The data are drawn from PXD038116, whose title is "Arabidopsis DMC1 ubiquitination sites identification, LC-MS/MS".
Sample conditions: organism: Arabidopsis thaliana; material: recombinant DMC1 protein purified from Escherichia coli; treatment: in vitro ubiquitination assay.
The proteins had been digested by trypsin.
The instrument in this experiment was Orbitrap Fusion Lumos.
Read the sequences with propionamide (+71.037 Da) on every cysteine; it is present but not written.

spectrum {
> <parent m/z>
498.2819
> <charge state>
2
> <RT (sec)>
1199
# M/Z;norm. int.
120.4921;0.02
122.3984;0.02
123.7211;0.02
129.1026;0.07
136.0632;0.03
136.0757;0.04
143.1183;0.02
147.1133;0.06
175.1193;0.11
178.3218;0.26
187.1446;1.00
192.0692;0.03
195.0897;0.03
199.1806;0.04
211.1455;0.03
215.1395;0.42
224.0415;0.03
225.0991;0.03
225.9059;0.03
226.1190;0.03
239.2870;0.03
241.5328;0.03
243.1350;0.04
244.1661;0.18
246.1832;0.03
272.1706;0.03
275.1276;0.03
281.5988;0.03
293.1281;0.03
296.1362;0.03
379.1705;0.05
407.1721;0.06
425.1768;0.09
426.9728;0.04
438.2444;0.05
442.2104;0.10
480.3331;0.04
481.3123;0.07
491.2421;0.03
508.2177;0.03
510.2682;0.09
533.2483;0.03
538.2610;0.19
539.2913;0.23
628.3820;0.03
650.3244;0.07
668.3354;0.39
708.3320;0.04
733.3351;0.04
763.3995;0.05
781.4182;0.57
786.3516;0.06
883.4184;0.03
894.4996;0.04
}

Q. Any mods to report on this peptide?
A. None.

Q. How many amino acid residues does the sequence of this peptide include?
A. 9 residues in total.

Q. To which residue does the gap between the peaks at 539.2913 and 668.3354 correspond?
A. The match is glutamate (E): gap 129.0441, residue mass 129.0426.

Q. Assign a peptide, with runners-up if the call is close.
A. TLIETGHPK
Conf.: 0.99

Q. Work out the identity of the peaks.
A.
* 187.1446 = a2
* 781.4182 = y7
* 215.1395 = b2
* 668.3354 = y6
* 539.2913 = y5
* 244.1661 = y2
* 425.1768 = int ETGH
* 650.3244 = y6-H2O
* 129.1026 = y1-H2O
* 147.1133 = y1
* 438.2444 = y4
* 763.3995 = y7-H2O
* 243.1350 = int IE
* 894.4996 = y8
* 296.1362 = int TGH